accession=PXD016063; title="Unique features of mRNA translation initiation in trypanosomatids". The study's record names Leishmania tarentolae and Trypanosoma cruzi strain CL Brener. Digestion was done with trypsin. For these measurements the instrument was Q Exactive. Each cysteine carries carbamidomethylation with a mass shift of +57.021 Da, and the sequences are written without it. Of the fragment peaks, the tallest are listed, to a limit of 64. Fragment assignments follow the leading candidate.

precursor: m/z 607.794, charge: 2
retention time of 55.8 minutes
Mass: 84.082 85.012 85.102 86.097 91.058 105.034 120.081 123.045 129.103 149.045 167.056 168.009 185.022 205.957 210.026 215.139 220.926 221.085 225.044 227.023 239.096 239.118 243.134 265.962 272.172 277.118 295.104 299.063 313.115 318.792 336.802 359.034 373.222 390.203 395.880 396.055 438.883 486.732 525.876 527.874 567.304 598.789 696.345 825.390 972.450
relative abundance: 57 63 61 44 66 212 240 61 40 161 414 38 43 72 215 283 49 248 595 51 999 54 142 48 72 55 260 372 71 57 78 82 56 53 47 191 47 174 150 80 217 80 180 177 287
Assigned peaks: 272.172: y(2) +PR, 373.222: y(3) +T, 567.304: y(5) +GH, 696.345: y(6) +E, 825.390: y(7) +E, 972.450: y(8) +F, 486.732: y(8)^2, 243.134: b(2) +EL, 390.203: b(3) +F, 215.139: a(2), 598.789: p-18^2, 86.097: L/I immonium, 120.081: F immonium
Top candidate: ELFEEGHTPR
Conf.: secure
Formula: C53H79N15O18
Monoisotopic mass: 1213.5728 Da
Matched intensity: 28%
Backbone bonds with an ion: 6 of 9
Precursor neutral mass: 1213.573 Da
Order not fixed by the main ion series: E1-L2, G6-H7, P9-R10